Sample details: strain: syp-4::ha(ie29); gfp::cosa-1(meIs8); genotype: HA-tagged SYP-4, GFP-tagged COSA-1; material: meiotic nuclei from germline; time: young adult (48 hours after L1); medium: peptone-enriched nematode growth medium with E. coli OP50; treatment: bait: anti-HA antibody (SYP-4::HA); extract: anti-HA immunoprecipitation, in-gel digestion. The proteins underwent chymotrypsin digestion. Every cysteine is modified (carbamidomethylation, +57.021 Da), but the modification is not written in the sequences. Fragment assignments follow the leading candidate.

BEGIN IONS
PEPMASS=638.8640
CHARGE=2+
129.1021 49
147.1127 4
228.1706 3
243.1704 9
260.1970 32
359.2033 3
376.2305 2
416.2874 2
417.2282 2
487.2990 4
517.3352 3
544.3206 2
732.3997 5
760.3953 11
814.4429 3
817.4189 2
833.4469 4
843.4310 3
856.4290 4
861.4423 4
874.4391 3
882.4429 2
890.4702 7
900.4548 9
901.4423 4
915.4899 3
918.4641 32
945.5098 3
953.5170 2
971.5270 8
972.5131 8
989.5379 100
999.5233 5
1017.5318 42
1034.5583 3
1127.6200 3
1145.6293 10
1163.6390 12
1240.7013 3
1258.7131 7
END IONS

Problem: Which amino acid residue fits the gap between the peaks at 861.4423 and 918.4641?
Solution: Between the peaks lies a gap of 57.0218, matching glycine (G), for which the residue mass is 57.0215.

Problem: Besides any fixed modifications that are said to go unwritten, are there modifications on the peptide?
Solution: No, nothing to report.

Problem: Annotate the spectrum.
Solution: y2 260.1970, y4 416.2874, y5 517.3352, b3 359.2033, b4 487.2990, b5 544.3206, b7 760.3953, b8 861.4423, b9 918.4641, b10 1017.5318, b11 1145.6293, y2-NH3 243.1704, b8-H2O 843.4310, b9-H2O 900.4548, b9-NH3 901.4423, b10-H2O 999.5233, b11-H2O 1127.6200, a7 732.3997, a8 833.4469, a9 890.4702, a10 989.5379, internal-VK 228.1706

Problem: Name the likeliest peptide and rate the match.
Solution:
1. RTTKGSETGVKL: secure, 99%

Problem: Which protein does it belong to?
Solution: D-aspartate oxidase 2 (ddo-2, Q19564), residues 76 to 87.

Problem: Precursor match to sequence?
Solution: Calculated m/z 638.8646 implies an error of -1.0 ppm.